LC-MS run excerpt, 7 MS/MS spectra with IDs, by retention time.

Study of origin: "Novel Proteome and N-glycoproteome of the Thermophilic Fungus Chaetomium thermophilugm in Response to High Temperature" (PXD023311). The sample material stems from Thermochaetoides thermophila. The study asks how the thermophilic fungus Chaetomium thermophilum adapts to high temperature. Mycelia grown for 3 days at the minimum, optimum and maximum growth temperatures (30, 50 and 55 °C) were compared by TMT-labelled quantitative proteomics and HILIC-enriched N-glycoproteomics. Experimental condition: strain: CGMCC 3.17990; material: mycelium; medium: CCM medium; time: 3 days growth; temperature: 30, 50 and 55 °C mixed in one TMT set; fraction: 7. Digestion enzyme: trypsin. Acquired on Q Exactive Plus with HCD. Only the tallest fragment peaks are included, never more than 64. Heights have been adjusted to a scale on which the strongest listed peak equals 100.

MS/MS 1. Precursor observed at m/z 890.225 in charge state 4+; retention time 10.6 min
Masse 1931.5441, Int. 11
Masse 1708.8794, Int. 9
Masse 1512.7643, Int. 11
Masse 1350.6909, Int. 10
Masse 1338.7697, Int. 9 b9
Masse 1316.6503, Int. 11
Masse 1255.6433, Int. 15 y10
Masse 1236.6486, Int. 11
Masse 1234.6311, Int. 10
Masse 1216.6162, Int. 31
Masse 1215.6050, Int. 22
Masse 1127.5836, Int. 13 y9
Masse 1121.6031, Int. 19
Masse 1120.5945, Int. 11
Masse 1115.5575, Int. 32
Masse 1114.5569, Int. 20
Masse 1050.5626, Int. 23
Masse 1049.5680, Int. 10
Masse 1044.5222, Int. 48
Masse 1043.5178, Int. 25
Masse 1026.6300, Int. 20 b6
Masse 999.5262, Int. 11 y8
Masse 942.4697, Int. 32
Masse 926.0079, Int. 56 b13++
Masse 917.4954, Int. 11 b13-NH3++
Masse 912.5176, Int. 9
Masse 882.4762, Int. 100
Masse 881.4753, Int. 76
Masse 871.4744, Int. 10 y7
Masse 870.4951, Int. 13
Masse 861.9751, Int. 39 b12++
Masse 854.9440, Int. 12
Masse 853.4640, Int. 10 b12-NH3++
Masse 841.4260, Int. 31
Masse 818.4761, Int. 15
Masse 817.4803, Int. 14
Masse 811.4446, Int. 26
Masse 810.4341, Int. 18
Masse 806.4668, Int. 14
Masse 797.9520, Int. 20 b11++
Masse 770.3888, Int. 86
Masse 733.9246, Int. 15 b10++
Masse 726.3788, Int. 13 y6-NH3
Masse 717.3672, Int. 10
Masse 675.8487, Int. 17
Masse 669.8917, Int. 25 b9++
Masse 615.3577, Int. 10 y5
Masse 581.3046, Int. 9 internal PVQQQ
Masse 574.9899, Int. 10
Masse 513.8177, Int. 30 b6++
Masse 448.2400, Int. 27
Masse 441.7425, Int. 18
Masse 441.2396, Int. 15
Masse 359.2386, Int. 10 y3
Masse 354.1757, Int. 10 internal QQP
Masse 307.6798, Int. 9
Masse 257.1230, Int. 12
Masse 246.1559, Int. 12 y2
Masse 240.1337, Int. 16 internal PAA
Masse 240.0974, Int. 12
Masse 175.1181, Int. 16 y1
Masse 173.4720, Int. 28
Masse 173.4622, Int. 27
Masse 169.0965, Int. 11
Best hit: [+229.1629]-AK[+229.1629]EPAAPSQQQQQPVQQQQQQQQQLAR (confident)
Residues whose order the peaks leave open: A1-A6, P7-Q9, P14-Q17

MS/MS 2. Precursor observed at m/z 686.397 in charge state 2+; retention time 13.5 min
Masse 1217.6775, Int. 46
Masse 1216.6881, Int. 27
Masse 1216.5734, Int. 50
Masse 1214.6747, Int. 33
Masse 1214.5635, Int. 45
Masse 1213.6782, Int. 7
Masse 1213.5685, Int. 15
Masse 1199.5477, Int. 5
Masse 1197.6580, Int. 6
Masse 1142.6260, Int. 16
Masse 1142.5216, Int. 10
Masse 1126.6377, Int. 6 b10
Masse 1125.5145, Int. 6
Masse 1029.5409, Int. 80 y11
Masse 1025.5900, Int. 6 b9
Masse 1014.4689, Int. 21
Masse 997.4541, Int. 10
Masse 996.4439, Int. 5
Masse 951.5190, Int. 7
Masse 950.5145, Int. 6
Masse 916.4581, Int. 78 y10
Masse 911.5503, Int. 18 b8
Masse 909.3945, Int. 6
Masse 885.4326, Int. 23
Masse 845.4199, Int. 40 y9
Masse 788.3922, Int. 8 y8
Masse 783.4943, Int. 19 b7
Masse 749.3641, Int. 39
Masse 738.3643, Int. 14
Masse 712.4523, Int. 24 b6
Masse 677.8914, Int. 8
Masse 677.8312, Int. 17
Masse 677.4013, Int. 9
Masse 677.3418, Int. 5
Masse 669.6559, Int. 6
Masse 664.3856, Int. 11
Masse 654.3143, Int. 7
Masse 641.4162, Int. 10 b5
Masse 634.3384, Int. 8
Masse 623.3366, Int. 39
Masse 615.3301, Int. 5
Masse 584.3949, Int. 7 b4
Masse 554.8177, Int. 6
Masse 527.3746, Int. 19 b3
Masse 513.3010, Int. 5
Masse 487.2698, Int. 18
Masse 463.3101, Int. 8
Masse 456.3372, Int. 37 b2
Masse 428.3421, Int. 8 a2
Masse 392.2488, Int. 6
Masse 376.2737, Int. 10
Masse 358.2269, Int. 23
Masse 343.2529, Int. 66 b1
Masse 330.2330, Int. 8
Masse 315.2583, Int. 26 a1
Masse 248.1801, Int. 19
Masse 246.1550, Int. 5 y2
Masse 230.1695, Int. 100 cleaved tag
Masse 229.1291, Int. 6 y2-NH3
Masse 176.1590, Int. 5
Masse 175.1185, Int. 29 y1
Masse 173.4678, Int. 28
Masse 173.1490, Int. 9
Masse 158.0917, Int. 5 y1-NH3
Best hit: [+229.1629]-LIAGGAAQNTAR (confident)
Residues whose order the peaks leave open: none

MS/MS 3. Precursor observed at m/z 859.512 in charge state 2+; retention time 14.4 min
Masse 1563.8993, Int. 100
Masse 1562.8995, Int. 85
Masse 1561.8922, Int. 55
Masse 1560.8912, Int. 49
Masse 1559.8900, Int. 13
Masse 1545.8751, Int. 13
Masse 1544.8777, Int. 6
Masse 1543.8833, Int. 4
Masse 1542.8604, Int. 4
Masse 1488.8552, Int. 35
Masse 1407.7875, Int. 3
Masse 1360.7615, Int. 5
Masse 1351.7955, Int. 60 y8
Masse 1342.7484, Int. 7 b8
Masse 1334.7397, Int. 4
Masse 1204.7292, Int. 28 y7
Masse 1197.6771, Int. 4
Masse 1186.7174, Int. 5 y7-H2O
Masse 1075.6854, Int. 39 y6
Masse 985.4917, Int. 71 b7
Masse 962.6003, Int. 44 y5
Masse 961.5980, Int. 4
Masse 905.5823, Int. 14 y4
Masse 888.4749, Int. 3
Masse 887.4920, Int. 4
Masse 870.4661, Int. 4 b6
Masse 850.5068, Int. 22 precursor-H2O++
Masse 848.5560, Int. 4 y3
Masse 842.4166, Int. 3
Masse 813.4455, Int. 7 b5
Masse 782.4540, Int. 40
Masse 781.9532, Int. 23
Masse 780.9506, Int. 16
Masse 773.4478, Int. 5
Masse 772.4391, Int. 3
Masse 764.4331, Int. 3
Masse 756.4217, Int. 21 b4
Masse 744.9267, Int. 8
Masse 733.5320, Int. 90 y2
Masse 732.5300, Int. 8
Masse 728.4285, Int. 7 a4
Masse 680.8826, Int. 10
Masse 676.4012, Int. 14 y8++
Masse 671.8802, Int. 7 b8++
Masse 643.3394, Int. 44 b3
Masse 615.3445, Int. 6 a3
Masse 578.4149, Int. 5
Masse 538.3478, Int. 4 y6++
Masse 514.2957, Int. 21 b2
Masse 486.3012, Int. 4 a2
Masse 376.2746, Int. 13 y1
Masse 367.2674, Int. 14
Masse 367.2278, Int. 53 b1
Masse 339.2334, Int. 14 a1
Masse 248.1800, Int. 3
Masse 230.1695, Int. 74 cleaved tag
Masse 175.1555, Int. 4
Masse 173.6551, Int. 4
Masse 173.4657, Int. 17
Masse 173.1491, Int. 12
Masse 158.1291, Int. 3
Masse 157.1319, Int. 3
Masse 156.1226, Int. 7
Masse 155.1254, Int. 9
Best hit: [+229.1629]-HFELGGDK[+229.1629]K[+229.1629] (confident)
Residues whose order the peaks leave open: none

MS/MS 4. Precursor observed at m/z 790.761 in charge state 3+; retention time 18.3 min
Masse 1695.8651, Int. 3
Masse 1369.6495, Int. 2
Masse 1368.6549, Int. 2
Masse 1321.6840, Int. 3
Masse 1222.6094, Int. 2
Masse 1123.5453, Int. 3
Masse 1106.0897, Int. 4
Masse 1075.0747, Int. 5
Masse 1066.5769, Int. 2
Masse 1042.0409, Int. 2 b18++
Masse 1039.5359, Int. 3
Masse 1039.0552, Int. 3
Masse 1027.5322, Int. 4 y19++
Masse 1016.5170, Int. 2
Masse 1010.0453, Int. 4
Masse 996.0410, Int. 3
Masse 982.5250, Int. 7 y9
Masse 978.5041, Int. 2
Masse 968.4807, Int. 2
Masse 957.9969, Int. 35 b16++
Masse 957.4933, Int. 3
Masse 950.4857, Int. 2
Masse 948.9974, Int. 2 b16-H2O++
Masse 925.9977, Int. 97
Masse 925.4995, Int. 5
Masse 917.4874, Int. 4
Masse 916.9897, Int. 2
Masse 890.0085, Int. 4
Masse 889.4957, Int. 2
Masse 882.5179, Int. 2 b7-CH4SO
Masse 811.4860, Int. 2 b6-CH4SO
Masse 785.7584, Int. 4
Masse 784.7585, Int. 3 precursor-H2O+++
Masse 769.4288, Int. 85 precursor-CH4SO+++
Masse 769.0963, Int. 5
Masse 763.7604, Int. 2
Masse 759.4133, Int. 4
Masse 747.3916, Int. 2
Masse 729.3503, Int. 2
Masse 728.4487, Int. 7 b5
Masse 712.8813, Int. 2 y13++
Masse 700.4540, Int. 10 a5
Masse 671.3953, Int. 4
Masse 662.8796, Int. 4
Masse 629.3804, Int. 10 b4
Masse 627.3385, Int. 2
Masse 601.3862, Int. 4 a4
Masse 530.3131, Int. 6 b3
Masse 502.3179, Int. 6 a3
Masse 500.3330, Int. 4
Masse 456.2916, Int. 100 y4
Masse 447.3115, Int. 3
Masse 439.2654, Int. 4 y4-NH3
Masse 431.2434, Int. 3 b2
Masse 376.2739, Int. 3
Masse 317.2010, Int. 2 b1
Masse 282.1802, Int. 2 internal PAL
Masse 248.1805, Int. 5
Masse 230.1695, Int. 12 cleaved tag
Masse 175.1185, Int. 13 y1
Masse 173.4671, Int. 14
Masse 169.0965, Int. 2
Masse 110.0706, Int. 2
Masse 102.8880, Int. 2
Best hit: [+229.1629]-SNVVVM[+15.9949]AATNRPNSIDPALR (confident)
Residues whose order the peaks leave open: M6-A7, A8-R11, P12-D16, P17-A18

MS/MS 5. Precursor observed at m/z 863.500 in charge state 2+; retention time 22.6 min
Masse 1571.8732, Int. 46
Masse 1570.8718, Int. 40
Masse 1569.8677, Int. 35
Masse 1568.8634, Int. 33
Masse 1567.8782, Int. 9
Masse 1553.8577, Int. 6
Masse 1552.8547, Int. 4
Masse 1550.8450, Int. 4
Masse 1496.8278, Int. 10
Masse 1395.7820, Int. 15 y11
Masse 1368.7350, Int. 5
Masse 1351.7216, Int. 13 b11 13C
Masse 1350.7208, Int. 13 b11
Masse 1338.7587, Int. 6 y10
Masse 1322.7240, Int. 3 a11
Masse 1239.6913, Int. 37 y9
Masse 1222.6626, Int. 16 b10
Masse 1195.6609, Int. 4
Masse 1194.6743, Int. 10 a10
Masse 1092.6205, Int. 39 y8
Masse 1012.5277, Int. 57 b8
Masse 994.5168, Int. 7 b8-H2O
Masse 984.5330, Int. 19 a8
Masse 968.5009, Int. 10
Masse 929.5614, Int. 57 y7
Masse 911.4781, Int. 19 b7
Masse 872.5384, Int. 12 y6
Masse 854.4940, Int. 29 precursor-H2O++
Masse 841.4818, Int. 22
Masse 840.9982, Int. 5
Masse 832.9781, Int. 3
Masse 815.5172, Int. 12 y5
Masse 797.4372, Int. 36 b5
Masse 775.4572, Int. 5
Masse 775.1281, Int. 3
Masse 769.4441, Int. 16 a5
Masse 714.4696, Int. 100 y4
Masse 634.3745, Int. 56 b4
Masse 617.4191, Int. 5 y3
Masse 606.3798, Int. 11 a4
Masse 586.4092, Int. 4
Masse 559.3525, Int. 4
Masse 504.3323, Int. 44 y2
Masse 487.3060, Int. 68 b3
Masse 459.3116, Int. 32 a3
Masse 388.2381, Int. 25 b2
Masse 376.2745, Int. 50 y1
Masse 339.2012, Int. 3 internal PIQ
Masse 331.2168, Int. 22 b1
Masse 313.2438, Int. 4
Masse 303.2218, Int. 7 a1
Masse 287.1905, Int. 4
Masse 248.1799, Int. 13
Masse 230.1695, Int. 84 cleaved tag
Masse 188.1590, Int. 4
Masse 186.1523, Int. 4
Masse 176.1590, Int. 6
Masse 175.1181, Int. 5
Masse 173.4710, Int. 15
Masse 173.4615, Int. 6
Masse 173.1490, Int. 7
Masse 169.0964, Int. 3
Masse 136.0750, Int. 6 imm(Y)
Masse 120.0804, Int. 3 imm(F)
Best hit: [+229.1629]-TGVFYGGTPIQK[+229.1629] (confident)
Residues whose order the peaks leave open: none

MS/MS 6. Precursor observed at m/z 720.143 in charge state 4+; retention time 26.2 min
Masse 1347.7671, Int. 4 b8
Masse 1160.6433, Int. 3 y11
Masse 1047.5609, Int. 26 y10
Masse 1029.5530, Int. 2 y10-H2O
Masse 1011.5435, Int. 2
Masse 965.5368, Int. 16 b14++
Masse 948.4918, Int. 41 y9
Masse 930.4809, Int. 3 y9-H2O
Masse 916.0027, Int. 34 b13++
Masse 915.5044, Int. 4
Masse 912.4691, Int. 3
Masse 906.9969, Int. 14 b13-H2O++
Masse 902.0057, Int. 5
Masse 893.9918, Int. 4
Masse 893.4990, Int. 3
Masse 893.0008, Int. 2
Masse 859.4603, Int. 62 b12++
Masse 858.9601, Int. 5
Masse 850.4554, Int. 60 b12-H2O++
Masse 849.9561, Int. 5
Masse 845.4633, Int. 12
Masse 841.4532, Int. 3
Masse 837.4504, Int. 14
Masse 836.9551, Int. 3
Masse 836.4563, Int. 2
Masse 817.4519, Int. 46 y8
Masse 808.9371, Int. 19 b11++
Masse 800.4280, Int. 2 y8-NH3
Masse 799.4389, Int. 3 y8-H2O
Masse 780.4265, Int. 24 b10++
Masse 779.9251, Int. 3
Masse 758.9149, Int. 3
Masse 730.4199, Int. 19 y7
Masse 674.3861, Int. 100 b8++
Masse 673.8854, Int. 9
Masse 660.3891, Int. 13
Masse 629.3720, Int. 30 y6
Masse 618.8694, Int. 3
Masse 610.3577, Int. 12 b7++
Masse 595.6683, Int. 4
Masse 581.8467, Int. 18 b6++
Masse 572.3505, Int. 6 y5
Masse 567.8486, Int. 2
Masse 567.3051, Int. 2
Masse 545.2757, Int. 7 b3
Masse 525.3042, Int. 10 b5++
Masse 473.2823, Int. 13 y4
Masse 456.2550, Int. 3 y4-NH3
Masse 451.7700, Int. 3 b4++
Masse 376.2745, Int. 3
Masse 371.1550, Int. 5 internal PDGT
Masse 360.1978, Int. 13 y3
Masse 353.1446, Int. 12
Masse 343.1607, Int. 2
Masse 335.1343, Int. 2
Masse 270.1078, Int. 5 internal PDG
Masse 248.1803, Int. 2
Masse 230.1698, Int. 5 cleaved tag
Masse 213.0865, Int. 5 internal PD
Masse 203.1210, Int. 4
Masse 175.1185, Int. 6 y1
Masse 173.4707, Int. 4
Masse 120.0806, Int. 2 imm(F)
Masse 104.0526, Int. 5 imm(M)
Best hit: [+229.1629]-EADK[+229.1629]FLGQPDGTIVMSTGVIGQR (confident)
Residues whose order the peaks leave open: E1-D3, P9-D10, G21-Q22

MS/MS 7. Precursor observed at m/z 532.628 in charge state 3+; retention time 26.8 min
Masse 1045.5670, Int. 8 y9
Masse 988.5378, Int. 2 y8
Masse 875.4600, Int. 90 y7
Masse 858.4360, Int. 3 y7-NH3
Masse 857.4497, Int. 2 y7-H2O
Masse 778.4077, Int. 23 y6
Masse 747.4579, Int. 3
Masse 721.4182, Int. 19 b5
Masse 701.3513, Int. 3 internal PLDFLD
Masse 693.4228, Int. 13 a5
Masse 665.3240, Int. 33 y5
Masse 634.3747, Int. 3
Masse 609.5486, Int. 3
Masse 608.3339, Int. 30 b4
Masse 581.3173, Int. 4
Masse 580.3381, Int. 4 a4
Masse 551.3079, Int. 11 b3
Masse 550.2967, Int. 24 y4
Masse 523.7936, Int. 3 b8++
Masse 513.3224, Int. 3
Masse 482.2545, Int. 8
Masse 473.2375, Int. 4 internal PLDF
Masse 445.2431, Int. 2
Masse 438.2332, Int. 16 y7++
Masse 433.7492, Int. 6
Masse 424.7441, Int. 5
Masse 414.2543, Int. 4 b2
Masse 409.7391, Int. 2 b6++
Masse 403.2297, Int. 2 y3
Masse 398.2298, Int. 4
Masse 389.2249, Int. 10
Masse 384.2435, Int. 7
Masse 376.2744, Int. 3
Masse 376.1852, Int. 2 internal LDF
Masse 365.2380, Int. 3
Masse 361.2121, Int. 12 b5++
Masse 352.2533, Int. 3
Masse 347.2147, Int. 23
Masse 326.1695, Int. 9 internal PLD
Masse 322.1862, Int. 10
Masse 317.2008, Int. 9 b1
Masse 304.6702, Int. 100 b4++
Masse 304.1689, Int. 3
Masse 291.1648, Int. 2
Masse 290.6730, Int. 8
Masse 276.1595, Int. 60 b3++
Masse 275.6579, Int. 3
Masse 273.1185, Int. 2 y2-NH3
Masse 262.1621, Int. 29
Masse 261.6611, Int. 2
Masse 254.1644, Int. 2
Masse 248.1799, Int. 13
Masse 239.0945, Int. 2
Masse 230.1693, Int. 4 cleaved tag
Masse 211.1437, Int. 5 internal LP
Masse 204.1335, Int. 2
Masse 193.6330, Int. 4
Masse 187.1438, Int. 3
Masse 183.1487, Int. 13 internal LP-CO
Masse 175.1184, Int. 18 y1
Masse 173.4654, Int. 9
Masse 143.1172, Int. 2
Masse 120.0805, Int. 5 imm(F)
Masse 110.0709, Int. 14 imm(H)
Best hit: [+229.1629]-SPHGLPLDFLDR (confident)
Residues whose order the peaks leave open: L10-D11